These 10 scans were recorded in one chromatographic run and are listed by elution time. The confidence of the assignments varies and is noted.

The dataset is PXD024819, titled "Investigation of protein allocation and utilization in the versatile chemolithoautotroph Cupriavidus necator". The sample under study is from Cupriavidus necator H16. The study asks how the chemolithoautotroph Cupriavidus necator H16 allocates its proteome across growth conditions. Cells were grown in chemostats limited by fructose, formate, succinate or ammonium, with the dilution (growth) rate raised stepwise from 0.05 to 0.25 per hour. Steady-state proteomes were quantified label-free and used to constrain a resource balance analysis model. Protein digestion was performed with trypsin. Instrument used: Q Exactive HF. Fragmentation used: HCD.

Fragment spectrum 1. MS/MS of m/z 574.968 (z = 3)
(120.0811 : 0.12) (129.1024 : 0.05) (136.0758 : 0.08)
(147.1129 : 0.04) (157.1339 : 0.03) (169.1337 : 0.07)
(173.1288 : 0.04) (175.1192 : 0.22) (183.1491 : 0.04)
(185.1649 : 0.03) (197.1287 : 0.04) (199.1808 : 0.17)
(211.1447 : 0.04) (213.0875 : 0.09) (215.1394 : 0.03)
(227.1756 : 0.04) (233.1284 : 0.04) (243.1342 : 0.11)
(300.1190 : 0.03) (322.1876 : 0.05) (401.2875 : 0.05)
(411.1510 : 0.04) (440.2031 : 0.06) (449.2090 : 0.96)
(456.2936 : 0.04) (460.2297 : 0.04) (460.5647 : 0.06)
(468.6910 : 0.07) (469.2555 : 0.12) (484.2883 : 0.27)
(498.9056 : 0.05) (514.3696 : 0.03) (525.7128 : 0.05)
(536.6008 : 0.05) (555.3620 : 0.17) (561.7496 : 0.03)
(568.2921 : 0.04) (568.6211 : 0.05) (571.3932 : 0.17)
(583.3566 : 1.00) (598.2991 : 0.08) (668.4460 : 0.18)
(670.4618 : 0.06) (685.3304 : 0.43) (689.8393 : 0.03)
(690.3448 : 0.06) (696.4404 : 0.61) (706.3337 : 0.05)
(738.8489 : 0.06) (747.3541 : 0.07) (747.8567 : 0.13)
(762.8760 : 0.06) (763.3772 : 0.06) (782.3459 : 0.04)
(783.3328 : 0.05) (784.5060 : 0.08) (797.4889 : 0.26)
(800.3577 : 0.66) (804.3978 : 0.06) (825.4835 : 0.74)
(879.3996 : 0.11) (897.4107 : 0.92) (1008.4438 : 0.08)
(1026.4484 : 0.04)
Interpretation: RDVLVLEPN(deam)SEFFR isolated at M+1 (90%)
Monoisotopic mass: 1720.8784 Da; Protein: Protein HflC (hflC1, Q0K970)
Marked peaks: 120.0811 is Imm-F; 175.1192 is y1+; 213.0875 is internal PN(deam); 215.1394 is internal LE-CO; 243.1342 is internal LE; 300.1190 is internal PN(deam)S; 322.1876 is y2+; 440.2031 is y7-H2O++; 449.2090 is y7++; 456.2936 is a4+; 469.2555 is y3+; 484.2883 is b4+; 555.3620 is a5+; 583.3566 is b5+; 598.2991 is y4+; 668.4460 is a6+; 685.3304 is y5+; 696.4404 is b6+; 782.3459 is y6-H2O+; 783.3328 is y6-NH3+; 797.4889 is a7+; 800.3577 is y6+; 825.4835 is b7+; 879.3996 is y7-H2O+; 897.4107 is y7+; 1008.4438 is y8-H2O+; 1026.4484 is y8+

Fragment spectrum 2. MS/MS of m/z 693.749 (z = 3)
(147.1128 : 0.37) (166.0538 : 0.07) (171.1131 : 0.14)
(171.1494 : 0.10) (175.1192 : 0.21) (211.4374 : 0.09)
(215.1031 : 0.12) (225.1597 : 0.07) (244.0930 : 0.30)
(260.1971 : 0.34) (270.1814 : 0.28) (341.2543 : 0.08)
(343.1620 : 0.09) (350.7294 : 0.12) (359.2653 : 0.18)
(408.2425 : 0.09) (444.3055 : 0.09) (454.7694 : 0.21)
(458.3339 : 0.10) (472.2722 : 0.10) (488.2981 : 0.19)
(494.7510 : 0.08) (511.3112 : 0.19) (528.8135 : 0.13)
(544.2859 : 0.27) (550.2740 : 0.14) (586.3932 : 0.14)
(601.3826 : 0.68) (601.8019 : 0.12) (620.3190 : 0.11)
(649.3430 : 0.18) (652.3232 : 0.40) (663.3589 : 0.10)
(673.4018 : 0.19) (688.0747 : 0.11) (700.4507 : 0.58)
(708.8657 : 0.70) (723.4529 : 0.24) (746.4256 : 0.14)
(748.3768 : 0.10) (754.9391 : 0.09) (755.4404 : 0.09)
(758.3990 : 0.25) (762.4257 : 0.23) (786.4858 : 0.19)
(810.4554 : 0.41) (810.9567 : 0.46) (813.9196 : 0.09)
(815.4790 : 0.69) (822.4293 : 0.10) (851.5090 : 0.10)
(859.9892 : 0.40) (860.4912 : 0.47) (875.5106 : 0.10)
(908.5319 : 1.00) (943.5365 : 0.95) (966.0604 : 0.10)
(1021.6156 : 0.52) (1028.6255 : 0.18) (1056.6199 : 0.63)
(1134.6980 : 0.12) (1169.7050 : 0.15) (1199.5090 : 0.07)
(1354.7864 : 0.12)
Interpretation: RFALLVDQLIGQHQVVLK isolated at M+2 (99%)
Monoisotopic mass: 2076.2208 Da; Protein: Chemotaxis protein CheA (cheA1, Q0K4N4)
Marked peaks: 147.1128 is y1+; 171.1131 is internal IG; 215.1031 is internal VD; 244.0930 is internal DQ; 260.1971 is y2+; 341.2543 is y3-H2O+; 343.1620 is internal VDQ; 350.7294 is b6++; 359.2653 is y3+; 408.2425 is b7++; 454.7694 is y8++; 458.3339 is y4+; 472.2722 is b8++; 488.2981 is b4+; 511.3112 is y9++; 528.8135 is b9++; 586.3932 is y5+; 601.3826 is b5+; 700.4507 is b6+; 723.4529 is y6+; 746.4256 is b13++; 810.4554 is b14++; 810.9567 is b14++ M+1; 815.4790 is b7+; 851.5090 is y7+; 859.9892 is b15++; 860.4912 is b15++ M+1; 908.5319 is y8+; 943.5365 is b8+; 966.0604 is b17++; 1021.6156 is y9+; 1028.6255 is a9+; 1056.6199 is b9+; 1134.6980 is y10+; 1169.7050 is b10+; 1354.7864 is b12+

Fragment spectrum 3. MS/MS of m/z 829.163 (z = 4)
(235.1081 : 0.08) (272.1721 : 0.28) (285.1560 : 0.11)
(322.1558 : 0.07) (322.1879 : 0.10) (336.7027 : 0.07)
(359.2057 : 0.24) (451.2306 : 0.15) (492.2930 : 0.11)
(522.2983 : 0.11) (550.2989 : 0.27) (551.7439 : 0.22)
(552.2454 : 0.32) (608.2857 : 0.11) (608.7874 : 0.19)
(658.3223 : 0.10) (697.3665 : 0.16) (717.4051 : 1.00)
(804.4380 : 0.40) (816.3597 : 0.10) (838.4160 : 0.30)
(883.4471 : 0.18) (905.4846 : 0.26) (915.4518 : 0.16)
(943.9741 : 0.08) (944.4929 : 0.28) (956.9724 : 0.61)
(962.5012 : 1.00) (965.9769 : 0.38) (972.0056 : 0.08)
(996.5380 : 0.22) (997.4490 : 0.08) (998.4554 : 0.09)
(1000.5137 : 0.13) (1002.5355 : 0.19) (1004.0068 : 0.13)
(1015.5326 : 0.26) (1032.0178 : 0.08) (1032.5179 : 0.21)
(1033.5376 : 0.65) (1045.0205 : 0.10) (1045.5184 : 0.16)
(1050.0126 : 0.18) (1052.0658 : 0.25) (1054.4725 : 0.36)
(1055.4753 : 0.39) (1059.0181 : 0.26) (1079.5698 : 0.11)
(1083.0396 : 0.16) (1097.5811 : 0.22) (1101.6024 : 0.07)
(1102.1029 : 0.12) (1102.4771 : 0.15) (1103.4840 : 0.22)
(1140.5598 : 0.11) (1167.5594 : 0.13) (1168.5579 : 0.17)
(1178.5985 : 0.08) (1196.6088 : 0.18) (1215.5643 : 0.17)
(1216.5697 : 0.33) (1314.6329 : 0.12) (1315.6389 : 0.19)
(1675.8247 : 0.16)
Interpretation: VVDHVFWLTPGHASEPGTWYAGTSPQGLFR isolated at M+1 (99%)
Monoisotopic mass: 3311.6152 Da; Protein: Glycosyl hydrolase (H16_B2250, Q0JYZ2)
Marked peaks: 235.1081 is internal YA; 322.1879 is y2+; 359.2057 is y6++; 451.2306 is b4+; 492.2930 is y4+; 550.2989 is b5+; 697.3665 is b6+; 717.4051 is y6+; 804.4380 is y7+; 838.4160 is b15++; 883.4471 is b7+; 905.4846 is y8+; 915.4518 is b17++; 944.4929 is y9-H2O+; 956.9724 is b18-H2O++; 962.5012 is y9+; 965.9769 is b18++; 996.5380 is b8+; 1015.5326 is y10-H2O+; 1033.5376 is y10+; 1050.0126 is b19-H2O++; 1059.0181 is b19++; 1079.5698 is b9-H2O+; 1097.5811 is b9+; 1178.5985 is y11-H2O+; 1196.6088 is y11+; 1675.8247 is b15+

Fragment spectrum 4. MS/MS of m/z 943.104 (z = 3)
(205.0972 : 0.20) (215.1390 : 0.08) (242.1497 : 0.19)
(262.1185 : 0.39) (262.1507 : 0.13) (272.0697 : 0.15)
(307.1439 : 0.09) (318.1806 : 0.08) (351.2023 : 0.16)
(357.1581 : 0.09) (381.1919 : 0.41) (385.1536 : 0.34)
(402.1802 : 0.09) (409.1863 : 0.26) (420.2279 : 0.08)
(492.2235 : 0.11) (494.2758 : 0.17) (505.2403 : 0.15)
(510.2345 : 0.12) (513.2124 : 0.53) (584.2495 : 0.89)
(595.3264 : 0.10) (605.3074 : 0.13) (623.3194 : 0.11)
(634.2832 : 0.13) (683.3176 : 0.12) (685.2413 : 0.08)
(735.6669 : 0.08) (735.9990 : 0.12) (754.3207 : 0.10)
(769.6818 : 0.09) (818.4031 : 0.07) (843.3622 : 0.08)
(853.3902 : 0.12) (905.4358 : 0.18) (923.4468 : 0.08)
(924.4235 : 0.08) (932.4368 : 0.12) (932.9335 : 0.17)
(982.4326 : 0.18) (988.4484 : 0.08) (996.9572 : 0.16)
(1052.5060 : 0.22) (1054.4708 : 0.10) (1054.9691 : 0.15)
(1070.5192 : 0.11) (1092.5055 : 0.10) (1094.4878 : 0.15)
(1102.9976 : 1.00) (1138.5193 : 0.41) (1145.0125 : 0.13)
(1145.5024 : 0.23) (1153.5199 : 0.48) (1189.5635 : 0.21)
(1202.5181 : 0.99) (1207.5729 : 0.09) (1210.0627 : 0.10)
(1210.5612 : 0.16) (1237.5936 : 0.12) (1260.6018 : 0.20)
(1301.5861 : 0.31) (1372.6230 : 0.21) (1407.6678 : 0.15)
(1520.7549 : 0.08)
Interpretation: GFGFITPDEGGNDLFAHFSAIEGN(-nh3)GFK (75%)
Marked peaks: 205.0972 is b2+; 262.1185 is b3+; 318.1806 is internal GFI; 351.2023 is y3+; 381.1919 is a4+; 409.1863 is b4+; 505.2403 is y5+; 595.3264 is a6+; 605.3074 is b6-H2O+; 623.3194 is b6+; 634.2832 is y6+; 818.4031 is y8+; 905.4358 is y9+; 932.4368 is y18++; 932.9335 is y18++ M+1; 988.4484 is y19-NH3++; 996.9572 is y19++; 1052.5060 is y10+; 1054.4708 is y20++; 1054.9691 is y20++ M+1; 1094.4878 is y21-NH3++; 1102.9976 is y21++; 1145.0125 is y22-NH3++; 1153.5199 is y22++; 1189.5635 is y11+; 1210.0627 is y23++; 1210.5612 is y23++ M+1; 1260.6018 is y12+; 1407.6678 is y13+; 1520.7549 is y14+

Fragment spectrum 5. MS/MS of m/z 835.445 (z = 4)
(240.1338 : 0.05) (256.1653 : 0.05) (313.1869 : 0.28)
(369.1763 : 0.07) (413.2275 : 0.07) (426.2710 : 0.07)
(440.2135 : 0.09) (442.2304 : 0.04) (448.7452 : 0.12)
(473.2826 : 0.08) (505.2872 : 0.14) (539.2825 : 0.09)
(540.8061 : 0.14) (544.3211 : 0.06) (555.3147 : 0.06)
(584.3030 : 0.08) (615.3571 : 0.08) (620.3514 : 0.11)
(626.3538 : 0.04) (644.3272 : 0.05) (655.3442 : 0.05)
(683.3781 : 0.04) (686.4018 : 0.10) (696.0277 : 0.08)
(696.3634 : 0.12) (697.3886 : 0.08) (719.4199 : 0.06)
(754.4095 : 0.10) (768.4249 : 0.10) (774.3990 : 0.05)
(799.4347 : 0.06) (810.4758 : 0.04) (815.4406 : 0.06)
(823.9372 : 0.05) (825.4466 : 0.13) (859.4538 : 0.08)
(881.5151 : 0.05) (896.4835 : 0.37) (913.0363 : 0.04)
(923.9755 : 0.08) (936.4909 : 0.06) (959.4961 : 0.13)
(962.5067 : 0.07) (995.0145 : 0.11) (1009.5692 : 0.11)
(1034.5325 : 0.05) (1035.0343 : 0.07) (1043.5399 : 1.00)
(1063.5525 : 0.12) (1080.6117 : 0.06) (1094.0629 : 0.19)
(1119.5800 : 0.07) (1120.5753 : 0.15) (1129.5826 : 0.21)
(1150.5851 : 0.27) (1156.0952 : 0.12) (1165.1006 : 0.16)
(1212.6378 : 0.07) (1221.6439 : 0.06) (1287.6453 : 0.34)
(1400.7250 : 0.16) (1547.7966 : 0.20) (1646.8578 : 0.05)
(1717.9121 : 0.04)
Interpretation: AQIIEQAAALAATPAAEAVFLHSTFEAAAQVAR isolated at M+1 (99%)
Monoisotopic mass: 3336.7466 Da
Marked peaks: 240.1338 is internal PAA; 256.1653 is internal AAL; 313.1869 is b3+; 369.1763 is internal PAAE; 426.2710 is b4+; 440.2135 is internal PAAEA; 442.2304 is internal IEQA; 473.2826 is y4+; 539.2825 is internal PAAEAV; 544.3211 is y5+; 555.3147 is b5+; 615.3571 is y6+; 644.3272 is y12++; 683.3781 is b6+; 696.0277 is y20+++; 696.3634 is y20+++ M+1; 754.4095 is b7+; 774.3990 is y14++; 815.4406 is y8+; 823.9372 is y15++; 825.4466 is b8+; 859.4538 is y16++; 896.4835 is b9+; 923.9755 is y17++; 959.4961 is y18++; 962.5067 is y9+; 995.0145 is y19++; 1009.5692 is b10+; 1034.5325 is y20-H2O++; 1035.0343 is y20-NH3++; 1043.5399 is y20++; 1063.5525 is y10+; 1080.6117 is b11+; 1094.0629 is y21++; 1120.5753 is y22-H2O++; 1129.5826 is y22++; 1150.5851 is y11+; 1156.0952 is y23-H2O++; 1165.1006 is y23++; 1212.6378 is y24-H2O++; 1221.6439 is y24++; 1287.6453 is y12+; 1400.7250 is y13+; 1547.7966 is y14+; 1646.8578 is y15+; 1717.9121 is y16+

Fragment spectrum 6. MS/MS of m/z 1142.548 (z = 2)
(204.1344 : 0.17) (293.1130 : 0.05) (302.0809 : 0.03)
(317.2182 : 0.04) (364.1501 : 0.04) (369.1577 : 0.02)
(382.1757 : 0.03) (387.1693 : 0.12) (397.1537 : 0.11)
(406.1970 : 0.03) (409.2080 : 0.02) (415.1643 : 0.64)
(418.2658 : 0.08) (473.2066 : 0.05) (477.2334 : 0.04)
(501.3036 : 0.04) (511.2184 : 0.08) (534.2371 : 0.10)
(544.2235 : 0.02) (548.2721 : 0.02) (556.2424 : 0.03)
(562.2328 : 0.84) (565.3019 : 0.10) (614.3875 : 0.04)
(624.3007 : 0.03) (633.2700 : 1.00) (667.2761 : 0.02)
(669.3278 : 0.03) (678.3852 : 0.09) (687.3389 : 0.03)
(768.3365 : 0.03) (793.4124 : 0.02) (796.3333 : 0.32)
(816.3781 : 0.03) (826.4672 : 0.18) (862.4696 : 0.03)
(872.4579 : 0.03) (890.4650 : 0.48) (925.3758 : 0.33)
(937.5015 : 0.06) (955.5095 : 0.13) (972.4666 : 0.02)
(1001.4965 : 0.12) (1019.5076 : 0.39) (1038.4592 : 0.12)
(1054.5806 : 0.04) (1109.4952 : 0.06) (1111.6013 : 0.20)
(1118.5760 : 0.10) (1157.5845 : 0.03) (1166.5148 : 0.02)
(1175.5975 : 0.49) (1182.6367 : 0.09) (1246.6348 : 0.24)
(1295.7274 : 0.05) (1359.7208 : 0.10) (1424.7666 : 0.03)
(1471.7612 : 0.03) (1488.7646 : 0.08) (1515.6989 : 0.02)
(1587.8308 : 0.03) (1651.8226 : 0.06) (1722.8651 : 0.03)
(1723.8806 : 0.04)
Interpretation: C(pyrocam)GTLFAYELAGVEPDIM(ox)TLGK (70%)
Marked peaks: 204.1344 is y2+; 293.1130 is internal YE; 302.0809 is b3+; 317.2182 is y3+; 364.1501 is internal AYE; 382.1757 is internal FAY; 387.1693 is a4+; 397.1537 is b4-H2O+; 406.1970 is internal YEL; 415.1643 is b4+; 418.2658 is y4+; 473.2066 is internal PDIM(ox); 477.2334 is internal AYEL; 501.3036 is y5-CH4SO+; 511.2184 is internal FAYE; 534.2371 is a5+; 544.2235 is b5-H2O+; 548.2721 is y5-NH3+; 562.2328 is b5+; 565.3019 is y5+; 614.3875 is y6-CH4SO+; 633.2700 is b6+; 678.3852 is y6+; 687.3389 is internal PDIM(ox)TL; 768.3365 is a7+; 793.4124 is y7+; 796.3333 is b7+; 826.4672 is y8-CH4SO+; 872.4579 is y8-H2O+; 890.4650 is y8+; 925.3758 is b8+; 955.5095 is y9-CH4SO+; 1001.4965 is y9-H2O+; 1019.5076 is y9+; 1038.4592 is b9+; 1054.5806 is y10-CH4SO+; 1109.4952 is b10+; 1111.6013 is y11-CH4SO+; 1118.5760 is y10+; 1157.5845 is y11-H2O+; 1166.5148 is b11+; 1175.5975 is y11+; 1182.6367 is y12-CH4SO+; 1246.6348 is y12+; 1295.7274 is y13-CH4SO+; 1359.7208 is y13+; 1424.7666 is y14-CH4SO+; 1488.7646 is y14+; 1587.8308 is y15-CH4SO+; 1651.8226 is y15+; 1722.8651 is y16+; 1723.8806 is y16+ M+1

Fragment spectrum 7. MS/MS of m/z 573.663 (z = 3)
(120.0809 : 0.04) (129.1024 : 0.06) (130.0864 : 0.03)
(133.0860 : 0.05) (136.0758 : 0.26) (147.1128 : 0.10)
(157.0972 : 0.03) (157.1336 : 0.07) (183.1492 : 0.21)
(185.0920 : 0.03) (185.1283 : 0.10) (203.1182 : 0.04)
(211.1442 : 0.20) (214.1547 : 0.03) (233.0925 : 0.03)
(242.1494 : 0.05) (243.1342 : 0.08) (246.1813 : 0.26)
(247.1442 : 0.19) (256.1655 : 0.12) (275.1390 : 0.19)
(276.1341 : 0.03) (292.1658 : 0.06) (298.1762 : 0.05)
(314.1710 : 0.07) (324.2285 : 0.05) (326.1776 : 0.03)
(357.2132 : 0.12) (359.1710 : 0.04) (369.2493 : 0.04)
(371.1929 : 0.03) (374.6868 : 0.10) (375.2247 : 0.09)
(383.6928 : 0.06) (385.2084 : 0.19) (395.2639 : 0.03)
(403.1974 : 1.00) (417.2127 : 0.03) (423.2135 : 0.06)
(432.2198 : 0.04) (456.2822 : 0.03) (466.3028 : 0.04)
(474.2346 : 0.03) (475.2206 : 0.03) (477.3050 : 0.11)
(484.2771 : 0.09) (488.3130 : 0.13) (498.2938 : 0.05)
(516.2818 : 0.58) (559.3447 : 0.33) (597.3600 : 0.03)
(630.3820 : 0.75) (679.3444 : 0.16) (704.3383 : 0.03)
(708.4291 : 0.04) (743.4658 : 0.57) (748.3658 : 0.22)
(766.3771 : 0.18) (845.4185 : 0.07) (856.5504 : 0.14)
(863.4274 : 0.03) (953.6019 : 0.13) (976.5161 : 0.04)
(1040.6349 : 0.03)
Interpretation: (+26)-TFQLYSPLIAAIEVK (90%)
Monoisotopic mass: 1717.9655 Da; Protein: Large ribosomal subunit protein bL19 (rplS, Q0KD78)
Marked peaks: 120.0809 is Imm-F; 129.1024 is y1-H2O+; 130.0864 is y1-NH3+; 136.0758 is Imm-Y; 147.1128 is y1+; 157.0972 is internal SP-CO; 157.1336 is internal IA-CO; 183.1492 is internal PL-CO; 185.0920 is internal SP; 185.1283 is internal IA; 211.1442 is internal PL; 214.1547 is internal QL-CO; 242.1494 is internal QL; 243.1342 is internal IE; 246.1813 is y2+; 247.1442 is a2+; 256.1655 is internal IAA; 275.1390 is b2+; 276.1341 is internal FQ; 298.1762 is internal SPL; 314.1710 is internal AIE; 324.2285 is internal PLI; 357.2132 is y3-H2O+; 369.2493 is internal LIAA; 375.2247 is y3+; 385.2084 is internal AAIE; 395.2639 is internal PLIA; 403.1974 is b3+; 466.3028 is internal PLIAA; 477.3050 is y9++; 488.3130 is y4+; 516.2818 is b4+; 559.3447 is y5+; 630.3820 is y6+; 679.3444 is b5+; 743.4658 is y7+; 748.3658 is b6-H2O+; 766.3771 is b6+; 845.4185 is b7-H2O+; 856.5504 is y8+; 863.4274 is b7+; 953.6019 is y9+; 976.5161 is b8+; 1040.6349 is y10+

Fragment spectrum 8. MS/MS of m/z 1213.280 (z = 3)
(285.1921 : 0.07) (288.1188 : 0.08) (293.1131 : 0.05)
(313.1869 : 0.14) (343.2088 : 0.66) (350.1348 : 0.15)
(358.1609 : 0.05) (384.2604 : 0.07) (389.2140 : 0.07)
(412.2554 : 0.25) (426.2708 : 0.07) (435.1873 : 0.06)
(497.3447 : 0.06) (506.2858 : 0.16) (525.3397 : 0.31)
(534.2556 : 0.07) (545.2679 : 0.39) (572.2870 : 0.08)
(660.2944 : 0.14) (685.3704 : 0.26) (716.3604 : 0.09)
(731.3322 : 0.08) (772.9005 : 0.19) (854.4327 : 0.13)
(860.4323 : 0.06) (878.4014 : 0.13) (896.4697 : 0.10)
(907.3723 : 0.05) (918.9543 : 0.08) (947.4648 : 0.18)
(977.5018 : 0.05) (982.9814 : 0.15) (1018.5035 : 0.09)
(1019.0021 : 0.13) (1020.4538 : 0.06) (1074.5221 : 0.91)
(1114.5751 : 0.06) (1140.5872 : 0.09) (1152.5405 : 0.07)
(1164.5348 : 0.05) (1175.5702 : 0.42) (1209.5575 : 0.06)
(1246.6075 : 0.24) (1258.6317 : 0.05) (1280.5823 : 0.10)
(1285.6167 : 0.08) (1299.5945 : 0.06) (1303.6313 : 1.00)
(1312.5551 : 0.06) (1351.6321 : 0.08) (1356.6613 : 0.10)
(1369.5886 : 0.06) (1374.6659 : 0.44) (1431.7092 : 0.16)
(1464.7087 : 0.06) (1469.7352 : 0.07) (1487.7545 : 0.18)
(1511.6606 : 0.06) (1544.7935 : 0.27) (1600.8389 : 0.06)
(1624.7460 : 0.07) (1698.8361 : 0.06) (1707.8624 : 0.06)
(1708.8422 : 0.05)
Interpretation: AGALVLC(cam)PNPFYQIYEGAALLAGATPVFAN(deam)SDPAR isolated at M+2 (90%)
Monoisotopic mass: 3634.8130 Da; Protein: Aminotransferase, class I and II (H16_A2065, Q0KA06)
Marked peaks: 285.1921 is a4+; 293.1131 is internal YE; 313.1869 is b4+; 343.2088 is y3+; 350.1348 is internal YEG; 384.2604 is a5+; 412.2554 is b5+; 497.3447 is a6+; 525.3397 is b6+; 534.2556 is internal QIYE; 545.2679 is y5+; 660.2944 is y6+; 685.3704 is b7+; 731.3322 is y7+; 878.4014 is y8+; 896.4697 is b9+; 1074.5221 is y10+; 1140.5872 is b11+; 1175.5702 is y11+; 1246.6075 is y12+; 1356.6613 is y14-H2O+; 1374.6659 is y14+; 1431.7092 is b13+; 1469.7352 is y15-H2O+; 1487.7545 is y15+; 1544.7935 is b14+; 1600.8389 is y16+; 1707.8624 is b15+

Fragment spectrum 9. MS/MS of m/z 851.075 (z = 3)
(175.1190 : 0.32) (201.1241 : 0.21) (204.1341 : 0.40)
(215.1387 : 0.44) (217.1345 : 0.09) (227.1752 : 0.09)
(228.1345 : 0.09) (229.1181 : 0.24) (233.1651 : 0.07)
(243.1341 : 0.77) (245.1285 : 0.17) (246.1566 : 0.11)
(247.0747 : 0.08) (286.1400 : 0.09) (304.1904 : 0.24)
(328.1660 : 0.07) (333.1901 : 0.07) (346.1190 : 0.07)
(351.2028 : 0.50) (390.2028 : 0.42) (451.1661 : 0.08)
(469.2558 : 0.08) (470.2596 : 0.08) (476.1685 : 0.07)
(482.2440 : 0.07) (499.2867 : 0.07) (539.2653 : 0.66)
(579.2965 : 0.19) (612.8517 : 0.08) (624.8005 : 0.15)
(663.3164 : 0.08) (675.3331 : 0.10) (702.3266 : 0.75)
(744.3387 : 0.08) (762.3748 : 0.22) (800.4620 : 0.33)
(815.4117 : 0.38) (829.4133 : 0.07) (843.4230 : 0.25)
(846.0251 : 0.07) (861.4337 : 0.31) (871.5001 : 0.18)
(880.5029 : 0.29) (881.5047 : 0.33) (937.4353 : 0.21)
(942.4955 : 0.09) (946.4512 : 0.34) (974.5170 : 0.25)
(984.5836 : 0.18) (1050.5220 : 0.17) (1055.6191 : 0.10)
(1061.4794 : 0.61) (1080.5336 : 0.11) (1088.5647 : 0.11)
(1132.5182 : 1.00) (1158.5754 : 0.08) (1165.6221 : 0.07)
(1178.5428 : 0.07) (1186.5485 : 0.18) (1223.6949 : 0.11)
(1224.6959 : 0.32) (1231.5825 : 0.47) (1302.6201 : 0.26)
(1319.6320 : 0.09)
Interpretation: LEFLGDSVLNC(cam)AVADMLYGMFGK isolated at M+1 (99%)
Monoisotopic mass: 2549.2004 Da; Protein: Ribonuclease 3 (rnc, Q0K8N3)
Marked peaks: 204.1341 is y2+; 215.1387 is a2+; 228.1345 is internal LN; 243.1341 is b2+; 247.0747 is internal DM; 286.1400 is internal LGD; 333.1901 is y3-H2O+; 346.1190 is internal NC(cam)A; 351.2028 is y3+; 390.2028 is b3+; 482.2440 is y4+; 539.2653 is y5+; 675.3331 is b6+; 702.3266 is y6+; 762.3748 is b7+; 815.4117 is y7+; 843.4230 is b8-H2O+; 861.4337 is b8+; 946.4512 is y8+; 974.5170 is b9+; 1061.4794 is y9+; 1088.5647 is b10+; 1132.5182 is y10+; 1231.5825 is y11+; 1302.6201 is y12+; 1319.6320 is b12+

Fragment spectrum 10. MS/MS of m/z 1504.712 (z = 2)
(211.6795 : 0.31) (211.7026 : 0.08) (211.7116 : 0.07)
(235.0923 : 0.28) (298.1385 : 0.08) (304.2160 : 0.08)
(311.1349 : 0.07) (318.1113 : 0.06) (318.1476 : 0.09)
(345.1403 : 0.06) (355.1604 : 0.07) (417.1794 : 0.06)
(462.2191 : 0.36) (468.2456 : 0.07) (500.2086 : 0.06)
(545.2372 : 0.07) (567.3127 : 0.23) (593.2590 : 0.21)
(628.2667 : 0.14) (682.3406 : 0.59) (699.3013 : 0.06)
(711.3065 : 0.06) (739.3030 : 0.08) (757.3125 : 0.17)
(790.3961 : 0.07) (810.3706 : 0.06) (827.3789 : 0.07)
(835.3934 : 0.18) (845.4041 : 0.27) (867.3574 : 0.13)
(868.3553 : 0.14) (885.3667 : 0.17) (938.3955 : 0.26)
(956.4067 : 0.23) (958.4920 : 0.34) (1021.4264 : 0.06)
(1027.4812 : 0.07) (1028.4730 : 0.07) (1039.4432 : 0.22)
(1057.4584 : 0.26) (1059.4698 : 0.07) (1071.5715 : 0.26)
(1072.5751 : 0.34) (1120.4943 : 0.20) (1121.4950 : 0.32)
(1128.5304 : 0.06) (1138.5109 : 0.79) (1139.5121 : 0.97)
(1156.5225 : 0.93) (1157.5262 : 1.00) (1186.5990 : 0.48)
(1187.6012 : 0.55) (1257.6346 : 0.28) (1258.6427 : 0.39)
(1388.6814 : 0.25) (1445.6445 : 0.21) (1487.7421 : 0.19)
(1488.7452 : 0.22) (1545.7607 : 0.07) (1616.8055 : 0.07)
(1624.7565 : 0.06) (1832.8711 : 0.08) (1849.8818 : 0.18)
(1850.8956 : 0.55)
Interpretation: EQAEGGGQQATVPAEGLVDYLIDAMVGASE isolated at M+3 (90%)
Monoisotopic mass: 3004.3972 Da; Protein: Histidine--tRNA ligase (hisS, Q0K963)
Marked peaks: 235.0923 is y2+; 298.1385 is internal PAE; 311.1349 is b3-H2O+; 318.1113 is internal DAM; 345.1403 is y4-H2O+; 355.1604 is internal PAEG; 417.1794 is internal DAMV; 462.2191 is y5+; 468.2456 is internal PAEGL; 567.3127 is internal PAEGLV; 593.2590 is y6+; 739.3030 is b8-H2O+; 757.3125 is b8+; 867.3574 is b9-H2O+; 868.3553 is b9-H2O+ M+1; 885.3667 is b9+; 938.3955 is b10-H2O+; 956.4067 is b10+; 1039.4432 is b11-H2O+; 1057.4584 is b11+; 1128.5304 is a12+; 1138.5109 is b12-H2O+; 1139.5121 is b12-H2O+ M+1; 1156.5225 is b12+; 1157.5262 is b12+ M+1; 1849.8818 is y18+; 1850.8956 is y18+ M+1